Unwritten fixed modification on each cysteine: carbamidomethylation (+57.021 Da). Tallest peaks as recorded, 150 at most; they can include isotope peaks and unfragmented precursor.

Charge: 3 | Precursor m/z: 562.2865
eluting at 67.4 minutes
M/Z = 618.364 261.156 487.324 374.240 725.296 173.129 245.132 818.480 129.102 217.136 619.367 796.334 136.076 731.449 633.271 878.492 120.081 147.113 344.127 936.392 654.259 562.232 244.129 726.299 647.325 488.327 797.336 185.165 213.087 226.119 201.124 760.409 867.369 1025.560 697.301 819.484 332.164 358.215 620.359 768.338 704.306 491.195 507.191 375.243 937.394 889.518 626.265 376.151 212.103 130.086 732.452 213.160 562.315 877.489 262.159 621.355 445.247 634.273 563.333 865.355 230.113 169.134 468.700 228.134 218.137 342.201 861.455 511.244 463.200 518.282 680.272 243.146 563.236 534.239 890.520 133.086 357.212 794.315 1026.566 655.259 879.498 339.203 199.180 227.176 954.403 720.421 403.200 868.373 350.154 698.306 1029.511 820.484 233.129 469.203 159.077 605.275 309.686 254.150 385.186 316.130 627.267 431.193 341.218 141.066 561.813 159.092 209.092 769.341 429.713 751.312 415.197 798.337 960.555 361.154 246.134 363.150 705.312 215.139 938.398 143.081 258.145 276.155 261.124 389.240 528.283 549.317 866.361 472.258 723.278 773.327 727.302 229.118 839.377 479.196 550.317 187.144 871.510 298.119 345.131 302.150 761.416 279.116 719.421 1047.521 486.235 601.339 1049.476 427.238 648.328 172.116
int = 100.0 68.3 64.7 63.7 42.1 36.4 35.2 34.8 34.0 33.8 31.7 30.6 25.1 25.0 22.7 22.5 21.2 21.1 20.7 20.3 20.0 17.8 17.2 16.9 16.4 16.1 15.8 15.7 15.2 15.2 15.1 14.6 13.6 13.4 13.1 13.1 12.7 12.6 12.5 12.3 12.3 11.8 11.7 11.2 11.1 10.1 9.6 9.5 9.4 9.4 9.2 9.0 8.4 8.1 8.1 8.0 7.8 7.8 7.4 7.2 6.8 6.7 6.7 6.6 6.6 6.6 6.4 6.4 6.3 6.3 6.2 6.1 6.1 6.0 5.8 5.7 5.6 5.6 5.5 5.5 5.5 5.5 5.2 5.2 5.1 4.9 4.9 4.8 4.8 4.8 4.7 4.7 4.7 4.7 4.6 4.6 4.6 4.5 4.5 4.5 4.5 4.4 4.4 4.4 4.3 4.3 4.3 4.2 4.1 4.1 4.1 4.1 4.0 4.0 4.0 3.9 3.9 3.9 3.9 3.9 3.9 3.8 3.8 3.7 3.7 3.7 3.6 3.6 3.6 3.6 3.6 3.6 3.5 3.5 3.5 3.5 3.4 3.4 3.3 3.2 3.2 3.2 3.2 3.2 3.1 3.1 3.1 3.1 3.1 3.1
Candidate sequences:
1. YPDMFAAASLMILNK (almost certain, 98%)
Calculated monoisotopic mass: 1683.8364 Da; Cleavages seen: 13 of 14; Protein: Hydrogenase maturation factor HypB (hypB, P31902); Taxon: Cupriavidus necator; Neutral mass: 1683.838 Da
Fragment annotation: 147.113: y1, 261.156: y2, 374.240: y3, 487.324: y4, 618.364: y5, 309.686: y5^2, 731.449: y6, 818.480: y7, 889.518: y8, 960.555: y9, 261.124: b2, 376.151: b3, 507.191: b4, 654.259: b5, 725.296: b6, 796.334: b7, 867.369: b8, 954.403: b9, 129.102: y1-H2O, 130.086: y1-NH3, 243.146: y2-H2O, 244.129: y2-NH3, 357.212: y3-NH3, 601.339: y5-NH3, 871.510: y8-H2O, 936.392: b9-H2O, 1049.476: b10-H2O, 233.129: a2, 479.196: a4, 626.265: a5, 697.301: a6, 768.338: a7, 839.377: a8, 141.066: internal AS-H2O, 143.081: internal AA, 159.077: internal AS, 173.129: internal SL-CO, 199.180: internal IL-CO, 201.124: internal SL, 212.103: internal AAS-H2O, 213.087: internal PD, 217.136: internal LM-CO, 227.176: internal IL, 228.134: internal LN, 230.113: internal AAS, 245.132: internal LM, 279.116: internal MF, 332.164: internal SLM, 341.218: internal ILN, 344.127: internal PDM, 350.154: internal MFA, 358.215: internal LMI, 403.200: internal ASLM, 445.247: internal SLMI, 472.258: internal MILN, 491.195: internal PDMF, 562.232: internal PDMFA, 633.271: internal PDMFAA, 120.081: imm(F), 136.076: imm(Y), 218.137: internal LM-CO M+1, 246.134: internal LM M+1, 262.159: y2 M+1, 345.131: internal PDM M+1, 375.243: y3 M+1, 488.327: y4 M+1, 563.236: internal PDMFA M+1, 619.367: y5 M+1, 627.267: a5 M+1, 634.273: internal PDMFAA M+1, 655.259: b5 M+1, 698.306: a6 M+1, 726.299: b6 M+1, 727.302: b6 M+2, 732.452: y6 M+1, 769.341: a7 M+1, 797.336: b7 M+1, 798.337: b7 M+2, 819.484: y7 M+1, 820.484: y7 M+2, 868.373: b8 M+1, 890.520: y8 M+1, 937.394: b9-H2O M+1, 938.398: b9-H2O M+2

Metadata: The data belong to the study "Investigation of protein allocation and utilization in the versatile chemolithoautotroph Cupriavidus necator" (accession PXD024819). Taxon: Cupriavidus necator H16. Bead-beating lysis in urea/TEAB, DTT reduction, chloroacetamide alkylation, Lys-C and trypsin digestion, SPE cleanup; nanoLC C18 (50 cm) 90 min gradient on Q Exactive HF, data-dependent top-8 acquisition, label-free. Conditions of this sample: strain: H16 (DSM 428); genome: GCA_000009285.2; material: whole cells; setting: chemostat steady state; medium: minimal medium, ammonium limitation (fructose carbon source); dilution rate: 0.25 per hour. Proteins were subjected to digestion with trypsin. Spectra were recorded on Q Exactive HF using HCD fragmentation.